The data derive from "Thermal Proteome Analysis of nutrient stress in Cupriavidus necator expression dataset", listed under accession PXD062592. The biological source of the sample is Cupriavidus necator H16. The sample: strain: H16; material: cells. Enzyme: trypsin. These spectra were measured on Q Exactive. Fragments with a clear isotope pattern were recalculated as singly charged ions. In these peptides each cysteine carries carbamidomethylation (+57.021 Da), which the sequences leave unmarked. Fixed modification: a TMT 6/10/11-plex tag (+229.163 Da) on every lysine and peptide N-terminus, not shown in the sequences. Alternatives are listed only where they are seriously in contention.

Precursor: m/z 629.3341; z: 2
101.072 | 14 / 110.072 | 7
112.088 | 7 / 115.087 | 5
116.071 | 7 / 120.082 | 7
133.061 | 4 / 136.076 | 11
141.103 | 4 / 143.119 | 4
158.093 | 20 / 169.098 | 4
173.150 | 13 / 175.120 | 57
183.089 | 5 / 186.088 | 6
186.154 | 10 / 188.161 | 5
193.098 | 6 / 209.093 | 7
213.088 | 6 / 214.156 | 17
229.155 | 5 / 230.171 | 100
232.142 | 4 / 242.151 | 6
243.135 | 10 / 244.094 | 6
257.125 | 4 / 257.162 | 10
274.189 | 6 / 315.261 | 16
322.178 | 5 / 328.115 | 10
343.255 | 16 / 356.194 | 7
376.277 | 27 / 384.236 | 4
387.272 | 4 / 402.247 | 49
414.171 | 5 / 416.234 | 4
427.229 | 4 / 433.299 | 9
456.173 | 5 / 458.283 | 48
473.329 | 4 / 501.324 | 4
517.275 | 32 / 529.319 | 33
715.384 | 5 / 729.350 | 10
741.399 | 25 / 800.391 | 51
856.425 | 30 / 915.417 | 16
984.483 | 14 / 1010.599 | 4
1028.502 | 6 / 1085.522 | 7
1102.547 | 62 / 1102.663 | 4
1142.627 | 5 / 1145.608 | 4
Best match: IDAPDDQVR
Certainty: firm
Next best: none
Elemental formula: C50[13C]4H89N14[15N]O19
Calculated mass: 1256.6564 Da
Matched intensity: 66%
Bonds covered: 7 of 8
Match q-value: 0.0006
Protein: Lytic transglycosylase domain-containing protein (H16_A0250, Q0KF19)
Residues whose order the peaks leave open: P4-D5
Fragment assignments:
| m/z | ion |
|---|---|
| 101.072 | imm Q |
| 112.088 | imm R-NH3 |
| 141.103 | int(AP-CO) |
| 158.093 | y1-NH3 |
| 169.098 | int(AP) |
| 175.120 | y1 |
| 213.088 | int(PD) |
| 230.171 | whole tag |
| 244.094 | int(DQ) |
| 257.162 | y2-NH3 |
| 274.189 | y2 |
| 315.261 | a1 |
| 328.115 | int(PDD) |
| 343.255 | b1 |
| 384.236 | y3-H2O |
| 402.247 | y3 |
| 456.173 | int(PDDQ) |
| 458.283 | b2 |
| 501.324 | a3 |
| 517.275 | y4 |
| 529.319 | b3 |
| 729.350 | y6 |
| 741.399 | b5 |
| 800.391 | y7 |
| 856.425 | b6 |
| 915.417 | y8 |
| 984.483 | b7 |